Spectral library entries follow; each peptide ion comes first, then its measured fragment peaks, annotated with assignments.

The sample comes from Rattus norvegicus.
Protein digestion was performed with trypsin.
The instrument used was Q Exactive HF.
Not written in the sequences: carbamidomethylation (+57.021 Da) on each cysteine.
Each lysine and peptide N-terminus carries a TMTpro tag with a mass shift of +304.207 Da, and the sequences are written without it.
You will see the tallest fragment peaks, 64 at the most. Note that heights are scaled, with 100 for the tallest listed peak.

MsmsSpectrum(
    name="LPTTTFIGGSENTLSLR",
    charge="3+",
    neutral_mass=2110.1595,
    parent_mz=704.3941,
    peaks=[(110.071, 1), (120.081, 57, "imm(F)"), (167.081, 4), (171.113, 2, "internal IG"), (175.119, 8, "y1"), (185.092, 2), (216.098, 1, "internal NT"), (221.128, 3, "internal TF-28"), (233.165, 3), (249.123, 1, "internal TF"), (264.134, 2), (288.203, 2, "y2"), (305.215, 3, "whole tag"), (365.181, 2), (375.235, 7, "y3"), (390.303, 4, "a1"), (391.239, 1), (417.295, 3), (418.298, 41, "b1"), (451.319, 1), (488.319, 3, "y4"), (515.351, 3, "b2"), (570.393, 4), (588.404, 4, "a3"), (589.367, 4, "y5"), (591.349, 1), (598.388, 4, "b3-18"), (616.399, 16, "b3"), (663.400, 1), (673.420, 1), (681.425, 9), (686.383, 2, "y6-17"), (699.436, 15, "b4-18"), (717.446, 10, "b4"), (738.446, 2), (754.478, 2), (756.456, 4), (764.463, 5), (774.466, 4), (782.473, 28), (790.499, 2, "a5"), (799.481, 2), (800.483, 50, "b5-18"), (817.492, 1), (818.494, 25, "b5"), (832.452, 7, "y7"), (901.547, 3), (919.484, 9, "y8"), (921.538, 1), (937.568, 4, "a6"), (947.552, 9, "b6-18"), (958.496, 1, "y9-18"), (959.483, 2, "y9-17"), (965.562, 14, "b6"), (976.505, 25, "y9"), (989.499, 1), (1015.516, 7, "y10-18"), (1016.503, 5, "y10-17"), (1033.527, 100, "y10"), (1078.646, 2, "b7"), (1128.601, 2, "y11-18"), (1146.611, 24, "y11"), (1293.680, 5, "y12"), (1394.727, 1, "y13")]
)
Probability: 0.99

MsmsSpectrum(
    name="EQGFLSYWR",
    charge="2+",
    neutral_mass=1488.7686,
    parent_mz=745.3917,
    peaks=[(110.071, 3), (120.081, 8, "imm(F)"), (158.092, 2, "y1-17"), (175.086, 8), (175.119, 9, "y1"), (230.170, 3), (233.180, 2), (245.103, 1), (305.215, 2, "whole tag"), (323.225, 3), (342.156, 2), (350.149, 1), (360.167, 5), (377.193, 2), (406.262, 1, "a1"), (434.257, 5, "b1"), (451.320, 2), (507.235, 2, "y3-17"), (524.261, 2, "y3"), (562.316, 2, "b2"), (594.266, 1, "y4-17"), (611.293, 2, "y4"), (619.337, 5, "b3"), (724.378, 2, "y5"), (736.386, 2, "parent-18^2"), (738.410, 3, "a4"), (766.405, 8, "b4"), (851.496, 1, "a5"), (871.444, 1, "y6"), (879.489, 5, "b5"), (928.467, 5, "y7"), (948.510, 4, "b6-18"), (966.521, 6, "b6"), (1038.516, 1, "y8-18"), (1039.499, 2, "y8-17"), (1056.526, 14, "y8"), (1085.594, 1), (1095.578, 2), (1113.591, 2), (1185.568, 3), (1239.584, 1), (1242.588, 1), (1257.603, 4), (1260.613, 5), (1263.767, 1), (1267.784, 3), (1294.593, 1), (1298.615, 2), (1310.631, 1), (1311.615, 13), (1315.628, 17), (1328.637, 86), (1332.650, 100), (1356.633, 3), (1360.646, 11), (1424.905, 3), (1489.775, 69, "parent")]
)
Probability: 0.99

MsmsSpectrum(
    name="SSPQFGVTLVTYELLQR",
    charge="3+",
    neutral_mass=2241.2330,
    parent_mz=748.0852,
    peaks=[(115.087, 5), (120.081, 45, "imm(F)"), (136.076, 3, "imm(Y)"), (175.119, 14, "y1"), (183.113, 3, "internal VT-18"), (187.144, 8, "internal TL-28"), (201.123, 6, "internal VT"), (205.097, 4, "internal FG"), (215.139, 7, "internal TL"), (226.119, 9, "internal PQ"), (237.123, 3, "internal TY-28"), (240.134, 8, "internal GVT-18"), (258.144, 5, "internal GVT"), (265.118, 3, "internal TY"), (286.151, 5, "y2-17"), (293.113, 3, "internal YE"), (303.177, 7, "y2"), (305.214, 3, "whole tag"), (387.203, 10), (392.246, 7, "b1"), (394.161, 5, "internal TYE"), (416.261, 8, "y3"), (451.320, 5), (461.268, 10, "b2-18"), (479.278, 35, "b2"), (507.245, 3, "internal TYEL"), (529.346, 15, "y4"), (548.336, 5, "a3"), (558.321, 3, "b3-18"), (565.363, 3), (576.330, 3, "b3"), (593.358, 13), (658.388, 16, "y5"), (676.395, 10, "a4"), (703.388, 3), (704.390, 100, "b4"), (797.456, 4), (821.452, 40, "y6"), (834.431, 3, "b5-17"), (851.458, 37, "b5"), (863.458, 3), (878.474, 5), (880.484, 3, "a6"), (891.453, 19, "b6-17"), (905.476, 3, "y7-17"), (908.479, 82, "b6"), (922.499, 79, "y7"), (979.553, 6, "a7"), (1003.552, 5, "y8-18"), (1007.548, 22, "b7"), (1021.568, 69, "y8"), (1064.570, 3), (1090.584, 28, "b8-18"), (1108.596, 26, "b8"), (1134.652, 28, "y9"), (1175.674, 3), (1191.675, 3), (1203.672, 6, "b9-18"), (1217.689, 3, "y10-18"), (1221.680, 3, "b9"), (1235.700, 42, "y10"), (1334.770, 4, "y11"), (1391.790, 10, "y12"), (1538.857, 4, "y13")]
)
Probability: 0.99